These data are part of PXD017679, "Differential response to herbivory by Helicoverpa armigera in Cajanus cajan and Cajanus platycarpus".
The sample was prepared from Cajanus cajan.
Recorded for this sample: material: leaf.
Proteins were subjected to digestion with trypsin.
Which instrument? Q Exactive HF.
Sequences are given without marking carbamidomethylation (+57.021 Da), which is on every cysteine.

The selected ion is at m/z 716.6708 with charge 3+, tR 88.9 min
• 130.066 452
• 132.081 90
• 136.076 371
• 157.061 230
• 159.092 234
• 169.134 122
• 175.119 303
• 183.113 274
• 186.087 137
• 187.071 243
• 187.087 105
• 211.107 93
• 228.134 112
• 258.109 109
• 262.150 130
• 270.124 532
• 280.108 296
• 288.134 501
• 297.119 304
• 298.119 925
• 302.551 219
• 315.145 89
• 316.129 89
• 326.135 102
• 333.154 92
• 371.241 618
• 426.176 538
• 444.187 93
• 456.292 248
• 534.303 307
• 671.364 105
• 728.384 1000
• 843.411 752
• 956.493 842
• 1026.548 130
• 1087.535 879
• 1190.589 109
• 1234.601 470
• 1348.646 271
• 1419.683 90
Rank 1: EWQVDAANFMIDGHYPVR - 0.99
Modified residues: none
Elemental formula: C97H138N26O28S
Calculated mass: 2146.9895 Da
Explained intensity: 73%
Cleavages seen: 13 of 17
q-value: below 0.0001
Neutral mass: 2146.991 Da
Order not fixed by the main ion series: E1-W2, V4-A6, P16-V17
Peak assignments: 728.384 y6, 298.119 b2-18, 1087.535 y9, 956.493 y8, 843.411 y7, 371.241 y3, 426.176 b3-18, 288.134 a2, 1234.601 y10, 136.076 immonium Y, 534.303 y4, 175.119 y1, 1348.646 y11, 187.071 int(DA), 159.092 immonium W, 186.087 int(AN), 228.134 int(QV), 258.109 int(DAA), 671.364 y5, 444.187 b3, 333.154 int(ANF), 1419.683 y12, 316.129 b2, 315.145 int(WQ)